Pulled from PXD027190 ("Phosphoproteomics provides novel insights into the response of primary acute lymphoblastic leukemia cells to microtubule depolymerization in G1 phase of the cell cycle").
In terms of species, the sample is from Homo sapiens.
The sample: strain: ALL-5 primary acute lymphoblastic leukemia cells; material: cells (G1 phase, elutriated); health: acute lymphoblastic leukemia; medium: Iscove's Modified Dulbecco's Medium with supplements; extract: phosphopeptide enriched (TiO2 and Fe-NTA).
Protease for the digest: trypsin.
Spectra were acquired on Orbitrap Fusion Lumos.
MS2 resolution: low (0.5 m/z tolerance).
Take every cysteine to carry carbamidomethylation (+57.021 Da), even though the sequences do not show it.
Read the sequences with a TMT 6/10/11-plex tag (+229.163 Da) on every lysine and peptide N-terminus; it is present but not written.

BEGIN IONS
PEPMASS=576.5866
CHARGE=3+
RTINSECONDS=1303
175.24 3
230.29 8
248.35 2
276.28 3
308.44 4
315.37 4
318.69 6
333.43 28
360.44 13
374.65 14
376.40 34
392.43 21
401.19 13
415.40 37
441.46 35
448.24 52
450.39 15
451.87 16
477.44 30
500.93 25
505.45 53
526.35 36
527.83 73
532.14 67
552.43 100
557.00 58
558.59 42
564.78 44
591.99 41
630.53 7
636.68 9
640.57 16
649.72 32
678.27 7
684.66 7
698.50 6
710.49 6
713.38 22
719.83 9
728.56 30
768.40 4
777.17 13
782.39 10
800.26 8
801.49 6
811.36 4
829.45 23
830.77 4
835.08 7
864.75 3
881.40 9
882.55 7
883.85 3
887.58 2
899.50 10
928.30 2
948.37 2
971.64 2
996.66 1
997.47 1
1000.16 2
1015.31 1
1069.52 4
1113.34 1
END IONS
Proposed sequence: TAS(ph)GSSVTS(ph)LDGTR
Confidence in the match: likely
Next best: T(ph)ASGSSVTS(ph)LDGTR - unlikely
Source protein: Protein NDRG1 (NDRG1, Q92597)
Peaks accounted for, assuming the first: 175.24 y1 | 276.28 y2 | 333.43 y3 | 448.24 y4 | 829.45 y7 | 415.40 y7^2 | 713.38 b5 | 800.26 b6 | 899.50 b7 | 450.39 b7^2 | 500.93 b8^2 | 698.50 b11^2 | 777.17 b13^2 | 315.37 y3-H2O | 630.53 y6-H3PO4 | 710.49 y6-H2O | 811.36 y7-H2O | 782.39 b6-H2O | 881.40 b7-H2O | 441.46 b7-H2O^2 | 451.87 b8-H3PO4^2 | 1069.52 b9-H3PO4 | 591.99 b10-H3PO4^2 | 649.72 b11-H3PO4^2 | 768.40 b13-H2O^2 | 728.56 b13-H3PO4^2 or y6 | 882.55 b7-H2O M+1